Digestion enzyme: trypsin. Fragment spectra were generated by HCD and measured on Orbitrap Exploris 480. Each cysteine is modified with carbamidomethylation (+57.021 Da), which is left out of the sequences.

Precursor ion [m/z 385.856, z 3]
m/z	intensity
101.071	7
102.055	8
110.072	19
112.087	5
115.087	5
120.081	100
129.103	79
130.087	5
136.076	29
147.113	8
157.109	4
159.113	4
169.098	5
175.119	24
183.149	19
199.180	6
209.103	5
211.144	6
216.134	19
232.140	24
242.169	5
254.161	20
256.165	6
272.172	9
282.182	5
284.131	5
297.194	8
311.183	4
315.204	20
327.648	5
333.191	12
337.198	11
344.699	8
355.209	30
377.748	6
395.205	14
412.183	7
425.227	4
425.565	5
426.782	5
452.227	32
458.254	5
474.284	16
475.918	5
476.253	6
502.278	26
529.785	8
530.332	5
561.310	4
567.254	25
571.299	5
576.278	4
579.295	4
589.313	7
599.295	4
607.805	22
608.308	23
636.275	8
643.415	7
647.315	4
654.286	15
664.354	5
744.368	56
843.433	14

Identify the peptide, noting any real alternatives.
RPTFSN[Deamidated]GYGR (0.99)

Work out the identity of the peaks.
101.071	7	?
102.055	8	?
110.072	19	?
112.087	5	imm(R-NH3)
115.087	5	?
120.081	100	imm(F)
129.103	79	?
130.087	5	?
136.076	29	imm(Y)
147.113	8	?
157.109	4	y1-H2O
159.113	4	?
169.098	5	?
175.119	24	y1
183.149	19	?
199.180	6	?
209.103	5	?
211.144	6	?
216.134	19	?
232.140	24	y2
242.169	5	?
254.161	20	b2
256.165	6	?
272.172	9	?
282.182	5	?
284.131	5	y5 2+
297.194	8	?
311.183	4	?
315.204	20	?
327.648	5	y6 2+
333.191	12	?
337.198	11	b3-H2O
344.699	8	?
355.209	30	b3
377.748	6	?
395.205	14	y3
412.183	7	?
425.227	4	?
425.565	5	?
426.782	5	?
452.227	32	y4
458.254	5	?
474.284	16	a4
475.918	5	?
476.253	6	?
502.278	26	b4
529.785	8	?
530.332	5	?
561.310	4	?
567.254	25	y5
571.299	5	b5-H2O
576.278	4	?
579.295	4	?
589.313	7	b5
599.295	4	?
607.805	22	?
608.308	23	?
636.275	8	y6-H2O
643.415	7	?
647.315	4	?
654.286	15	y6
664.354	5	?
744.368	56	?
843.433	14	?

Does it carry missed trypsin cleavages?
No missed sites.